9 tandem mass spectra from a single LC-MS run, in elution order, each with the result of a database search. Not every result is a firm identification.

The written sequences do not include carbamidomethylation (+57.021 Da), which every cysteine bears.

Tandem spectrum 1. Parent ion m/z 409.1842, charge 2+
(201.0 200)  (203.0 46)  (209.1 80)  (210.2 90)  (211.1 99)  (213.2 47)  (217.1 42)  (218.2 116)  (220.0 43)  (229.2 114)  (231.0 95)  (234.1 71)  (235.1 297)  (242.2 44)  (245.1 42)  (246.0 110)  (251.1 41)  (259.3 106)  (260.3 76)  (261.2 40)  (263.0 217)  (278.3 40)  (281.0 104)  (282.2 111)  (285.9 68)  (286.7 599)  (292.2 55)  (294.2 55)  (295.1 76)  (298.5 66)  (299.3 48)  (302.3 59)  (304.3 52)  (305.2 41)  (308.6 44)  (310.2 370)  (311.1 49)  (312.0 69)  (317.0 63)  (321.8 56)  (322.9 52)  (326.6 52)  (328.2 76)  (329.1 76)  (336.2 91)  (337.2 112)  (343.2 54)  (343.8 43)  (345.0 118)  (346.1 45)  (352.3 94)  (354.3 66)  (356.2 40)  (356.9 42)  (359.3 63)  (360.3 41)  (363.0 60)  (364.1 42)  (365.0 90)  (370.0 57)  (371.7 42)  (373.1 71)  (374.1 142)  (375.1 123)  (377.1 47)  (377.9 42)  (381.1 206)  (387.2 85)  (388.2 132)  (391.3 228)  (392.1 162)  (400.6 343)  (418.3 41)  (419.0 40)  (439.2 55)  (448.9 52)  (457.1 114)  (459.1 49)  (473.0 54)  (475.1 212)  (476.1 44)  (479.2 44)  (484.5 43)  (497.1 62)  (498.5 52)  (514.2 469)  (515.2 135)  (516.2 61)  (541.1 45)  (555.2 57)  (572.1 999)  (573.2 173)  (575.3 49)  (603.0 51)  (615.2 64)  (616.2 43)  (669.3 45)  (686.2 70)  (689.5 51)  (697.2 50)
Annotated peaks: 475.1 y4, 572.1 y5, 286.7 y5^2, 246.0 b2, 343.2 b3, 218.2 a2, 476.1 y4+i, 573.2 y5+i
First choice: MNPGQDR (30%)
Neutral mass: 816.354 Da

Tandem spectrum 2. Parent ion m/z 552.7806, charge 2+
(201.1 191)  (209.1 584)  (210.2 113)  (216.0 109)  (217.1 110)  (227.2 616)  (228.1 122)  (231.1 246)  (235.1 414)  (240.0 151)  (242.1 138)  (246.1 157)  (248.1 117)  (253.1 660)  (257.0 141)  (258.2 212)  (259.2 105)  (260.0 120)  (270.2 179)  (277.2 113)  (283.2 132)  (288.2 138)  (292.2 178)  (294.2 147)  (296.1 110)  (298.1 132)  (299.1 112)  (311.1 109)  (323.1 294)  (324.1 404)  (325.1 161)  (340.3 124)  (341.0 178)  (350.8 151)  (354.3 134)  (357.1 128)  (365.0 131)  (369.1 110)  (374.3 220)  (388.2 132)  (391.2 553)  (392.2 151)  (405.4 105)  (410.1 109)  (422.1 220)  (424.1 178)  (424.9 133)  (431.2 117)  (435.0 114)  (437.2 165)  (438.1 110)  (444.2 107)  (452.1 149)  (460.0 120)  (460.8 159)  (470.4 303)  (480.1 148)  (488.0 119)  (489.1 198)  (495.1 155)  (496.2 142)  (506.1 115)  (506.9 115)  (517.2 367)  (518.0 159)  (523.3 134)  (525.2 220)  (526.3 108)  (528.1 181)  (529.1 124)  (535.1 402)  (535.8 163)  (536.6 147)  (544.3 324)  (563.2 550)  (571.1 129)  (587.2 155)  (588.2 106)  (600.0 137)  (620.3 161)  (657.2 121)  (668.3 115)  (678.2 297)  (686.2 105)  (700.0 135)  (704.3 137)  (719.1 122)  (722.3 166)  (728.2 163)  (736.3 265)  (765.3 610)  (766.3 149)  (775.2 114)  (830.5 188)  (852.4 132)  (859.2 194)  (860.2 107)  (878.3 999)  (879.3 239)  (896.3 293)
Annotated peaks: 246.1 y2, 253.1 y4^2, 668.3 y5, 391.2 y6^2, 896.3 y7, 517.2 y8^2, 209.1 b2, 324.1 b3, 437.2 b4, 728.2 b6, 859.2 b7, 296.1 a3, 860.2 b7+i
First choice: AHDLYQMVK (90%)
Modifications: none | Chemical formula: C49H77N13O14S | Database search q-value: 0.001 | Neutral mass: 1103.547 Da

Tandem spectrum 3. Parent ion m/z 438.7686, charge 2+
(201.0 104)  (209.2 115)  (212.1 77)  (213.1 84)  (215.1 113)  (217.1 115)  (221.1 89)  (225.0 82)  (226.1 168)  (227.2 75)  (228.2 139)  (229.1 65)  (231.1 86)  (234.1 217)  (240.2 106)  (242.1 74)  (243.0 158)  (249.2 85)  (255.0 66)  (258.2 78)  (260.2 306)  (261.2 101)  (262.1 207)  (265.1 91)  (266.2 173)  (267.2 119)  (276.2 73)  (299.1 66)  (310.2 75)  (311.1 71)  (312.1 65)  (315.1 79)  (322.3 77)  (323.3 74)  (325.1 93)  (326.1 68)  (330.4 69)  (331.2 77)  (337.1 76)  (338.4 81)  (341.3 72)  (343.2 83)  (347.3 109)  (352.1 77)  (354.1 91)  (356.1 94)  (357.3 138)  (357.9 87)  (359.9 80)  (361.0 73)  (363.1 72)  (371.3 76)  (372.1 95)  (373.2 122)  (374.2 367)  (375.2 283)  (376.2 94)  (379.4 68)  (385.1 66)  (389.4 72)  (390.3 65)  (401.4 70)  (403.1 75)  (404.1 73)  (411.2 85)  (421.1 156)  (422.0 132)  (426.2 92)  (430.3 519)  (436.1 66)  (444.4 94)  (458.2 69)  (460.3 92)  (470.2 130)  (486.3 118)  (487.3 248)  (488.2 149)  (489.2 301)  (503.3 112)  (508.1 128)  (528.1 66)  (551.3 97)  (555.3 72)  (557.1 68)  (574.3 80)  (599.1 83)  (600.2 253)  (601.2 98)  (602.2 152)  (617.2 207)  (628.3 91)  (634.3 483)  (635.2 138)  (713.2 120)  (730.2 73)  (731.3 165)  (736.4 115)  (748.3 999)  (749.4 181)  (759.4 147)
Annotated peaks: 260.2 y2, 374.2 y3, 487.3 y4, 634.3 y5, 748.3 y6, 243.0 b2, 503.3 b4, 617.2 b5, 242.1 y2-18, 356.1 y3-18, 470.2 y4-17, 731.3 y6-17, 225.0 b2-18, 226.1 b2-17, 372.1 b3-18, 373.2 b3-17, 600.2 b5-17, 215.1 a2, 601.2 b5-17+i, 635.2 y5+i, 749.4 y6+i
First choice: KNFLNIK (95%)
Modifications: none | Chemical formula: C41H69N11O10 | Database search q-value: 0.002 | Neutral mass: 875.523 Da

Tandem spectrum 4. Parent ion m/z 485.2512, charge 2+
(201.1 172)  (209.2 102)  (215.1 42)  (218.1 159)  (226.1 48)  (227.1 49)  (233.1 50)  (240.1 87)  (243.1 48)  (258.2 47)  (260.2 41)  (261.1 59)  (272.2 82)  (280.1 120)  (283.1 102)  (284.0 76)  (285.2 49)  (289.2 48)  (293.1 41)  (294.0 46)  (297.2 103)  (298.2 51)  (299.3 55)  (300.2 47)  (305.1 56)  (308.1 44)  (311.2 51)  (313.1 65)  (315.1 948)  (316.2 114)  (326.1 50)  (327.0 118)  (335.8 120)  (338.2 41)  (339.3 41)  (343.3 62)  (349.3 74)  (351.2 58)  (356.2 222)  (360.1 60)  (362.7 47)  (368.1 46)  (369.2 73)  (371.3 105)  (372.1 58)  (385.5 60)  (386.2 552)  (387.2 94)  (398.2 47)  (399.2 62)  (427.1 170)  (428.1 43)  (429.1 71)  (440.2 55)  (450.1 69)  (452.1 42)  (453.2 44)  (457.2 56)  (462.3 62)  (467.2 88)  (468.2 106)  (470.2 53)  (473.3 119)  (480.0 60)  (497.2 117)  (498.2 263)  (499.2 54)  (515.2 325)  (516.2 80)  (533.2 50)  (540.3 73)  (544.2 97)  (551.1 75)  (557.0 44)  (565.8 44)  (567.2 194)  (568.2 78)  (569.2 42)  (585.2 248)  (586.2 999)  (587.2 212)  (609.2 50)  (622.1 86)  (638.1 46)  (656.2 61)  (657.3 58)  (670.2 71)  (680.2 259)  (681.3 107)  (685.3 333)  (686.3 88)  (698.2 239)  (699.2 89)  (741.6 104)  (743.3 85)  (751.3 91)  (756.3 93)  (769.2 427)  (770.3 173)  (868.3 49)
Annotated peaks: nothing assigned
First choice: no peptide assigned
Neutral mass: 968.488 Da

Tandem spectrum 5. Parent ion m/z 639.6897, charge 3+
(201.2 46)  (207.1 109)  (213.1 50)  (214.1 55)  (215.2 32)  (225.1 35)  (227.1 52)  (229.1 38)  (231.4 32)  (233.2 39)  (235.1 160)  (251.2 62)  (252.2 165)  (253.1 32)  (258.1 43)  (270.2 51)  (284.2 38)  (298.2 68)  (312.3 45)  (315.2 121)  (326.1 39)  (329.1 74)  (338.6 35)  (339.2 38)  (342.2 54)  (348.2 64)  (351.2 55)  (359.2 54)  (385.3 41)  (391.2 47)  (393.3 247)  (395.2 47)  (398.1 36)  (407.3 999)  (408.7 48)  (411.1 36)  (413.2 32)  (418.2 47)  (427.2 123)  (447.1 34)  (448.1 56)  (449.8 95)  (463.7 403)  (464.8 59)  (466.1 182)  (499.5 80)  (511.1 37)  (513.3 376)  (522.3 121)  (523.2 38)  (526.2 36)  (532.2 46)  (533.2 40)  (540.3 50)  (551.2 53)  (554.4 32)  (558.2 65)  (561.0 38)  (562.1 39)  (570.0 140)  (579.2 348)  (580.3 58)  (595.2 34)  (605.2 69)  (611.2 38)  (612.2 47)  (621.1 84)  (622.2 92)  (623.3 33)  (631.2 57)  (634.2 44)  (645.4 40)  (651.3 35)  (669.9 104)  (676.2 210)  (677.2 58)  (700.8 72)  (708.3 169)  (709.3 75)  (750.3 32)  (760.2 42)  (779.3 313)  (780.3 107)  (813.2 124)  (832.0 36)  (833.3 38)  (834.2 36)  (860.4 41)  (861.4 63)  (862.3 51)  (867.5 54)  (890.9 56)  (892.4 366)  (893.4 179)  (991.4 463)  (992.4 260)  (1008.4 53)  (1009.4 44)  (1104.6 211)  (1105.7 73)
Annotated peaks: nothing assigned
First choice: unassigned
Neutral mass: 1916.047 Da

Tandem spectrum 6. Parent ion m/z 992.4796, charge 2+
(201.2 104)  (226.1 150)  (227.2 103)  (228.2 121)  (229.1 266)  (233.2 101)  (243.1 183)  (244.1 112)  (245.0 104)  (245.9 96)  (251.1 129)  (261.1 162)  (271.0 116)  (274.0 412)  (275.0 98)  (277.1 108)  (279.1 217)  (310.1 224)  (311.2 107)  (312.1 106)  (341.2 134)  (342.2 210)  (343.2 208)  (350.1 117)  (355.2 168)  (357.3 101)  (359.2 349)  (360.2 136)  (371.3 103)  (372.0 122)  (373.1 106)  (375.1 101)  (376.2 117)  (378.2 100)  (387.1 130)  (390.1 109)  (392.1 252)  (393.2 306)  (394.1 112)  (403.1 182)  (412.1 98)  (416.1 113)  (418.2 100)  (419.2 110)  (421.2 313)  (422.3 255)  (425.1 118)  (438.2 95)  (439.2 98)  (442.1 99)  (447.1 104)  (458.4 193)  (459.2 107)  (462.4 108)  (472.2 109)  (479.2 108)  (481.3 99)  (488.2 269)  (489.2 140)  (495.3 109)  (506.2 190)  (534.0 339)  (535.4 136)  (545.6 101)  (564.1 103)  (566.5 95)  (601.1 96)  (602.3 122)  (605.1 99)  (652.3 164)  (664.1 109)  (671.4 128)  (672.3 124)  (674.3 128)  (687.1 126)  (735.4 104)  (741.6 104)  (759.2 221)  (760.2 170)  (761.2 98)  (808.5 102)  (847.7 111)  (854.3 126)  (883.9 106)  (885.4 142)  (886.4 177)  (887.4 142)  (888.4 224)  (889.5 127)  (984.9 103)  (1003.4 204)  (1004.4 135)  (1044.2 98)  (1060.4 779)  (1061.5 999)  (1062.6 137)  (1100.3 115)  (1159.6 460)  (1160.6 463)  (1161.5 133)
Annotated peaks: nothing assigned
First choice: unknown
Neutral mass: 1982.945 Da

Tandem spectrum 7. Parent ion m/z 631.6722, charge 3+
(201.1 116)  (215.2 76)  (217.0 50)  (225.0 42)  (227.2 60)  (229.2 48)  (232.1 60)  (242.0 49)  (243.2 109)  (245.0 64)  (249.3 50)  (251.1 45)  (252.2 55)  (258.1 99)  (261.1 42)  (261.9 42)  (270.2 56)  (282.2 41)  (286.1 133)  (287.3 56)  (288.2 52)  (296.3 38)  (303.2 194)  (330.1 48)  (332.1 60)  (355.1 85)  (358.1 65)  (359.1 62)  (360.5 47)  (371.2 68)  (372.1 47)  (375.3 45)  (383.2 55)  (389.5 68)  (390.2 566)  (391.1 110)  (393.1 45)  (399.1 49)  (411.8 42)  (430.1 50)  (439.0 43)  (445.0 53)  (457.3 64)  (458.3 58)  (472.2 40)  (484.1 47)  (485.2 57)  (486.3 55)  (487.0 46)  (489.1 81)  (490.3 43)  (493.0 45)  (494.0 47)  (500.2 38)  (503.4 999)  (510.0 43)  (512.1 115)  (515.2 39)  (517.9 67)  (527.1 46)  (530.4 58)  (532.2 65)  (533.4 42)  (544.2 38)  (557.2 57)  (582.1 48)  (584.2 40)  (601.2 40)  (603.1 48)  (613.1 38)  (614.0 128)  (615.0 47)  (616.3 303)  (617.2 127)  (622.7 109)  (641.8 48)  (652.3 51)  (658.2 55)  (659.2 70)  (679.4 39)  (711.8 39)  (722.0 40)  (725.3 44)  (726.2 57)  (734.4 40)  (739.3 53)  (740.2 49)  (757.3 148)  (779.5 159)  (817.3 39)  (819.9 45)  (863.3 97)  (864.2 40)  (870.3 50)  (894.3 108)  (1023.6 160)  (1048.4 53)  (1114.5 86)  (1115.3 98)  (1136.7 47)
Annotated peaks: nothing assigned
First choice: no peptide assigned
Neutral mass: 1891.995 Da

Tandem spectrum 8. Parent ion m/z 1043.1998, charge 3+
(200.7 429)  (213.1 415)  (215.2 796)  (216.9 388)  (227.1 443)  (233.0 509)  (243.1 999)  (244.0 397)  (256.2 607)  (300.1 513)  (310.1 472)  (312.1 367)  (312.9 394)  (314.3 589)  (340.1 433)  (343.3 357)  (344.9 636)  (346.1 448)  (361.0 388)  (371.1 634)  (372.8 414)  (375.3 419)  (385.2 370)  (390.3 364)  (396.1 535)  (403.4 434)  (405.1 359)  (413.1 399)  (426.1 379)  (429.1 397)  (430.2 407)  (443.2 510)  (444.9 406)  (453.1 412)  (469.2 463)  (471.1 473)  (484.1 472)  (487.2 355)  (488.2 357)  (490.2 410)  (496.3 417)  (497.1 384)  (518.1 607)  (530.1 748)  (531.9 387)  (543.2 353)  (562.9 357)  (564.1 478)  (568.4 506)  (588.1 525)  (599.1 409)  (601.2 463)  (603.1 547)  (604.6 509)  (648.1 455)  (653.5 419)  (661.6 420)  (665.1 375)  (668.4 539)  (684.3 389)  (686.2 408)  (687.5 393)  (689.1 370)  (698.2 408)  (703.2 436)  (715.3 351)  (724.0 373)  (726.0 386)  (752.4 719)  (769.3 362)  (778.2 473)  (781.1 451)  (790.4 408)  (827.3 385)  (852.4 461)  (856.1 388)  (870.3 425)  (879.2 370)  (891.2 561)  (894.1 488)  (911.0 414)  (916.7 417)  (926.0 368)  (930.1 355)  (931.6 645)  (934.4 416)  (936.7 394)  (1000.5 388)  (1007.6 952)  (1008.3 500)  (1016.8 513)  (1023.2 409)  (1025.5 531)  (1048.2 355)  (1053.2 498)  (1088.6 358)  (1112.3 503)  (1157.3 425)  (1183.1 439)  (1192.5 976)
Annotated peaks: nothing assigned
First choice: not identified
Neutral mass: 3126.578 Da

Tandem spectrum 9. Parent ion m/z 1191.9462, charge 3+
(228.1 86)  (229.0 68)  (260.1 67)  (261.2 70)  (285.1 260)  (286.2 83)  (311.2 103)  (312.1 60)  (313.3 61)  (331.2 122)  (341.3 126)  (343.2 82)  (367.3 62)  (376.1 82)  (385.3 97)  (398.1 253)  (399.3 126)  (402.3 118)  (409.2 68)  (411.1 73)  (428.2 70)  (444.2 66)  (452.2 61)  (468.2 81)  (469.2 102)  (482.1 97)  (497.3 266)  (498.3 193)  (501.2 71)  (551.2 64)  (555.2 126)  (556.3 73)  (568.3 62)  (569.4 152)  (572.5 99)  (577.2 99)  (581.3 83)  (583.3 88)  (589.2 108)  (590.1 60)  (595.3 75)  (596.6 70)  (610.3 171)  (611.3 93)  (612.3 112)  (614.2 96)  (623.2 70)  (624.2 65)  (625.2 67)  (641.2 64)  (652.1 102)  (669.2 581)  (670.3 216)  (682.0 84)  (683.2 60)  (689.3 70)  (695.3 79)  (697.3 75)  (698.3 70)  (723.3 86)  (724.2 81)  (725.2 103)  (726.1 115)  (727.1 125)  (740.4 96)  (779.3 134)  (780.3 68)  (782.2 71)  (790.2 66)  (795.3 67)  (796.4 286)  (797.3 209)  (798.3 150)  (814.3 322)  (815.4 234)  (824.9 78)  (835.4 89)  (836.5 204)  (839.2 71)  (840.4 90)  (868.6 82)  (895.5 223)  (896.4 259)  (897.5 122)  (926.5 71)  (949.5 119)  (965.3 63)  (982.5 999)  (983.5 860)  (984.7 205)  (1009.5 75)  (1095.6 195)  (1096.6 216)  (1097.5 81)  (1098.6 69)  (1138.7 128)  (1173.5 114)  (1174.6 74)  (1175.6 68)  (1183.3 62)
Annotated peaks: nothing assigned
First choice: unknown
Neutral mass: 3572.817 Da

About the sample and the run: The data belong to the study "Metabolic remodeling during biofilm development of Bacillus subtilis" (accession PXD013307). The sample under study is from Bacillus subtilis subsp. subtilis NCIB 3610 = ATCC 6051 = DSM 10. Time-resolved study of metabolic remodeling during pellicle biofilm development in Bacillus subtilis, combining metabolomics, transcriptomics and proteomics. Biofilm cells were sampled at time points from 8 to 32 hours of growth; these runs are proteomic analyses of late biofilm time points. The enzyme used for digestion was trypsin. Tandem mass spectra were obtained by HCD. Fragment tolerance: 0.5 m/z.